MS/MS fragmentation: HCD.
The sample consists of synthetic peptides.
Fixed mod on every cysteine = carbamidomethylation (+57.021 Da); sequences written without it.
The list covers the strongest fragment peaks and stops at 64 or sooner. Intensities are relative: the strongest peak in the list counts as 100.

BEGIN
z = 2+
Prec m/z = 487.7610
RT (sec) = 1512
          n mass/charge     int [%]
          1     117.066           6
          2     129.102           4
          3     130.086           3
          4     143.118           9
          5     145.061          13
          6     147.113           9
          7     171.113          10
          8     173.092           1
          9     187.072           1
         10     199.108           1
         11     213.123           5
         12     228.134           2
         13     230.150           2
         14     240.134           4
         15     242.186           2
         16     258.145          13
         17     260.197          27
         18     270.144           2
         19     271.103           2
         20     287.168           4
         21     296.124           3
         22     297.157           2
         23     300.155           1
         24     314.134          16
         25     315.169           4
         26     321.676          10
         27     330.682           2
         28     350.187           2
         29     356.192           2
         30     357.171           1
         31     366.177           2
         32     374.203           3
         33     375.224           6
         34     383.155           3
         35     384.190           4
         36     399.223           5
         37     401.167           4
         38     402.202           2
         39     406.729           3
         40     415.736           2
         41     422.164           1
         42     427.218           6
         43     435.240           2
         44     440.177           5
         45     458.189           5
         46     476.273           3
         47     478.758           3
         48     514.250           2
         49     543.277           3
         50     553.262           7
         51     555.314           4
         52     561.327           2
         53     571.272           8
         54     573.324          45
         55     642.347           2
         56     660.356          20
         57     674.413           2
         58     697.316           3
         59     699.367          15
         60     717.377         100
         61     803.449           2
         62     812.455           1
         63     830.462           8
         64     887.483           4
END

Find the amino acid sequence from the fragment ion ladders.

Precursor m/z = 487.7610, charge = 2+, neutral mass = 973.507 Da.

y ladder, read from the C-terminal end, beginning with water plus a proton (19.018):
y1 147.113: +128.095 = K
y2 260.197: +113.084 = L/I
y3 375.224: +115.027 = D
y4 476.273: +101.049 = T
y5 573.324: +97.051 = P
y6 660.356: +87.032 = S
y7 717.377: +57.021 = G
y8 830.462: +113.085 = L/I
y9 887.483: +57.021 = G
Gap from the last y ion to MH+: 87.03 = S

Here is the b series, read from the N-terminus and starting from a proton (1.007):
b2 145.061: +144.054 = tentatively G + S, order unknown
b3 258.145: +113.084 = L/I
b4 315.169: +57.024 = G
b5 402.202: +87.033 = S

Matched peptide: SGLGSPTDIK. Calculated mass: 973.508 Da. These steps cannot tell L from I.

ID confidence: high
Peak identities:
m/z 717.377: y7
m/z 573.324: y5
m/z 260.197: y2
m/z 660.356: y6
m/z 314.134: int. PTD
m/z 699.367: y7-H2O
m/z 258.145: b3
m/z 145.061: b2
m/z 171.113: int. GL
m/z 321.676: y6-H2O++
m/z 147.113: y1
m/z 143.118: int. GL-CO
m/z 830.462: y8
m/z 375.224: y3
m/z 427.218: int. PTDI
m/z 117.066: a2
m/z 401.167: int. SPTD
m/z 129.102: y1-H2O
m/z 287.168: y5++
m/z 384.190: b5-H2O
m/z 887.483: y9
m/z 555.314: y5-H2O
m/z 240.134: b3-H2O
m/z 315.169: b4
m/z 478.758: prec-H2O++
m/z 697.316: b8-H2O
m/z 476.273: y4
m/z 130.086: y1-NH3
m/z 296.124: int. PTD-H2O
m/z 406.729: y8-H2O++
m/z 374.203: a5
m/z 330.682: y6++
m/z 642.347: y6-H2O
m/z 402.202: b5
m/z 242.186: y2-H2O
m/z 350.187: y7-H2O++
m/z 435.240: y9-H2O++
m/z 230.150: a3
m/z 415.736: y8++
m/z 297.157: b4-H2O
m/z 228.134: int. GLG
m/z 812.455: y8-H2O
m/z 199.108: int. PT